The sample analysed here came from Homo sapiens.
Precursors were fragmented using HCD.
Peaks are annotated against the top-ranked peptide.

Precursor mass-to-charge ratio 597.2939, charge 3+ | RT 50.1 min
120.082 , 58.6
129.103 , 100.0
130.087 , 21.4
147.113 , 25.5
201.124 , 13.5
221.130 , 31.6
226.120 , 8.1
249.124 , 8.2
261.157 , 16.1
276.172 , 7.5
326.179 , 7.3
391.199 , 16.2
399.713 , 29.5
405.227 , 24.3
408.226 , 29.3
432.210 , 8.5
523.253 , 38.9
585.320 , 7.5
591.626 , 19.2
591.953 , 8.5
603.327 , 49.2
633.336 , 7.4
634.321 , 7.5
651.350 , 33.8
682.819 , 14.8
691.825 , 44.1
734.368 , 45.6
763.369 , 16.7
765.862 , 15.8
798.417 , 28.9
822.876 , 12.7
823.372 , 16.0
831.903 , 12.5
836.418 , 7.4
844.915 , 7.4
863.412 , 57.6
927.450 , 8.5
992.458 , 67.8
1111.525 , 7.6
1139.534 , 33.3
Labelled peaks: 120.082: imm. F, 129.103: y1-H2O, 130.087: y1-NH3, 147.113: y1, 221.130: a2, 249.124: b2, 261.157: y2, 276.172: int. FK, 326.179: y5++, 391.199: y3-NH3, 399.713: y6++, 405.227: b3, 408.226: y3, 432.210: b7++, 523.253: y4, 585.320: b5-H2O, 603.327: b5, 633.336: y5-H2O, 651.350: y5, 682.819: b11-H2O++, 691.825: b11++, 734.368: b6, 798.417: y6, 844.915: y13++, 863.412: b7, 992.458: b8, 1111.525: a9, 1139.534: b9
Candidate: TFRPTMEEFKDFNK, 99%
Molecular formula: C81H120N20O24S | Matched intensity: 85% | Backbone bonds with an ion: 12 of 13 | Taxon: Homo sapiens | Residues whose order the peaks leave open: P4-T5